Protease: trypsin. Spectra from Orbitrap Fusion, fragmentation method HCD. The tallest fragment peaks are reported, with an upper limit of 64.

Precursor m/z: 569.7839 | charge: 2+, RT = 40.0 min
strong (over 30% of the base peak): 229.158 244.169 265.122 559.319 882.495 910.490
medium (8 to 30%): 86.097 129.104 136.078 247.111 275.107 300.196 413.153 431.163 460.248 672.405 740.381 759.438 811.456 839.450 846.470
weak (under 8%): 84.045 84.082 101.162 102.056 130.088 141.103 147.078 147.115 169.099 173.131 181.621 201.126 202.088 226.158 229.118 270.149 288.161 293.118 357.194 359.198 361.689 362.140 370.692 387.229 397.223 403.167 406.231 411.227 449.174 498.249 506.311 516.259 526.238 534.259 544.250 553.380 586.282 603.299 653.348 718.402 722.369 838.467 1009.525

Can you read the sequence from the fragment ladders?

Since the precursor at m/z 569.7839 has charge 2+, its neutral mass is 1137.553 Da.

y ladder, read from the C-terminal end, beginning with water plus a proton (19.018):
y1 147.115: +128.097 = K
y2 244.169: +97.054 = P
y3 359.198: +115.029 = D
y4 460.248: +101.050 = T
y5 559.319: +99.071 = V
y6 672.405: +113.086 = L/I
y7 759.438: +87.033 = S
y8 846.470: +87.032 = S
Gap between the last y ion and the whole peptide (MH+): 292.09 = maybe E + Y; order not shown

Putting the steps together: <292.09>SSLVTDPK. This is not a full sequence. Mass does not tell L from I, so L stands for either.

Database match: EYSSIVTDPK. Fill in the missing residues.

292.09 = EY (calculated 292.106)
Peptide mass: 1137.555 Da (calculated).

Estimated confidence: 0.99
Fragment annotation: 84.045 [immonium E-H2O], 84.082 [immonium K-NH3], 86.097 [immonium L/I], 102.056 [a1], 129.104 [y1-H2O], 130.088 [y1-NH3], 136.078 [immonium Y], 147.115 [y1], 226.158 [y2-H2O], 244.169 [y2], 265.122 [a2], 270.149 [int SSI-H2O], 275.107 [b2-H2O], 288.161 [int SSI], 293.118 [b2], 300.196 [int SIV], 359.198 [y3], 362.140 [b3-H2O], 387.229 [int SSIV], 449.174 [b4-H2O], 460.248 [y4], 559.319 [y5], 672.405 [y6], 759.438 [y7], 846.470 [y8]